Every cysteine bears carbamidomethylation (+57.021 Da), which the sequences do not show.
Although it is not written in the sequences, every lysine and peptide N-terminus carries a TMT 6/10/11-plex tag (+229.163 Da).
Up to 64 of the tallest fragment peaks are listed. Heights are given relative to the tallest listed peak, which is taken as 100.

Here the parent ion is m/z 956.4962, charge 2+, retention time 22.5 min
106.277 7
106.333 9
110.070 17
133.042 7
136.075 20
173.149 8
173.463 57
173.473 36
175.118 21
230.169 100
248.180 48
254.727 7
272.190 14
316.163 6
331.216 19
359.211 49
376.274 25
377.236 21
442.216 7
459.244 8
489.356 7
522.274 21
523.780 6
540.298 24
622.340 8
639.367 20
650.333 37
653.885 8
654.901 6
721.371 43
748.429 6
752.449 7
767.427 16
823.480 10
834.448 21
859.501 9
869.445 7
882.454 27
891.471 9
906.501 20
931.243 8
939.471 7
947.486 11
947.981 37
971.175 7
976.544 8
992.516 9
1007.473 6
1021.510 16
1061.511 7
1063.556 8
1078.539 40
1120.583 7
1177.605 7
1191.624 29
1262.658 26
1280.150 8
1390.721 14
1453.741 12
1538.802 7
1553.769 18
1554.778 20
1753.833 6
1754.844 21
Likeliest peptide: EYQALGTAGGLYHFR (prob. 0.99)
Formula: C85[13C]4H131N22[15N]O24
Calculated monoisotopic mass: 1910.9842 Da
Precursor error: -3.3 ppm
Intensity explained: 57%
Cleavages seen: 12 of 14
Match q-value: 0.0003
Species: Chaetomium thermophilum
Stretches of unproven order: L11-Y12, H13-F14
Peaks accounted for:
mz,ion
110.07,imm(H)
136.08,imm(Y)
175.12,y1
230.17,whole tag
331.22,a1
359.21,b1
442.22,y3-NH3
459.24,y3
522.27,b2
622.34,a3
650.33,b3
721.37,b4
834.45,b5
869.45,b14^2
891.47,b6
947.49,precursor-H2O^2
947.98,precursor-NH3^2
992.52,b7
1021.51,y9
1061.51,y10-NH3
1063.56,b8
1078.54,y10
1120.58,b9
1177.61,b10
1191.62,y11
1262.66,y12
1390.72,y13
1453.74,b12
1553.77,y14
1554.78,y14+i

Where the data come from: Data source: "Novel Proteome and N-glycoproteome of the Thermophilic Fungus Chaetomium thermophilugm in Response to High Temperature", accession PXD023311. Sample organism: Thermochaetoides thermophila. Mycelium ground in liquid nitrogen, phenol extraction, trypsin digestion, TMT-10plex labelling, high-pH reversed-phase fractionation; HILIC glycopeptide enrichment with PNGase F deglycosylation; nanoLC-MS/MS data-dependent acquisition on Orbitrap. The digestion used trypsin. MS/MS on Q Exactive Plus, fragmentation by HCD.